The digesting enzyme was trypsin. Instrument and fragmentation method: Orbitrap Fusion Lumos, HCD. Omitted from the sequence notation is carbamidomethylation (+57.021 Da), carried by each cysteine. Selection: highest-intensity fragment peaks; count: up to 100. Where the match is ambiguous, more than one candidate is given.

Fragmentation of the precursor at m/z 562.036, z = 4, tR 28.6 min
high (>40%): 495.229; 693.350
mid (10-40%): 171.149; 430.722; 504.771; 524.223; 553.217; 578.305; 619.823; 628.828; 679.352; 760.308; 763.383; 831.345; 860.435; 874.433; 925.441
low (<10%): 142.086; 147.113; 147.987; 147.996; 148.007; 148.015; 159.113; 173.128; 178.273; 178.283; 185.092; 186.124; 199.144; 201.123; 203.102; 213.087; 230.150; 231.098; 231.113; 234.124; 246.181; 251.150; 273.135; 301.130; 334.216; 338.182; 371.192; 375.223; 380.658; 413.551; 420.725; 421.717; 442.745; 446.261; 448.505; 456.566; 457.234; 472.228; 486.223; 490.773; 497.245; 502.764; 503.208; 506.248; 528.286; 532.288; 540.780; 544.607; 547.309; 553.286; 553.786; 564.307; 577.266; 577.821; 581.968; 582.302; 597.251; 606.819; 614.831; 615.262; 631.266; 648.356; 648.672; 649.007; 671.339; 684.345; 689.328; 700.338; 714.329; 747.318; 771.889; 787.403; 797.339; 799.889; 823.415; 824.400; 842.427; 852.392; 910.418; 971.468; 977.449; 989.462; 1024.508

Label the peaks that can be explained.
147.113  y1
246.181  y2
375.223  y3
446.261  y4
547.309  y5
648.356  y6
763.383  y7
860.435  y8
430.722  y8++
371.192  b6++
420.725  b7++
504.771  b9++
578.305  b10++
628.828  b11++
693.350  b12++
700.338  b19+++
842.427  y8-H2O
421.717  y8-H2O++
971.468  y9-H2O
823.415  b7-NH3
619.823  b11-H2O++
684.345  b12-H2O++
486.223  internal-PDTTA
615.262  internal-PDTTAE

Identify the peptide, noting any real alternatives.
  GRNRQEVPAFTEPDTTAEVK	firm, 99%

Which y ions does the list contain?
y1, y2, y3, y4, y5, y6, y7 and y8.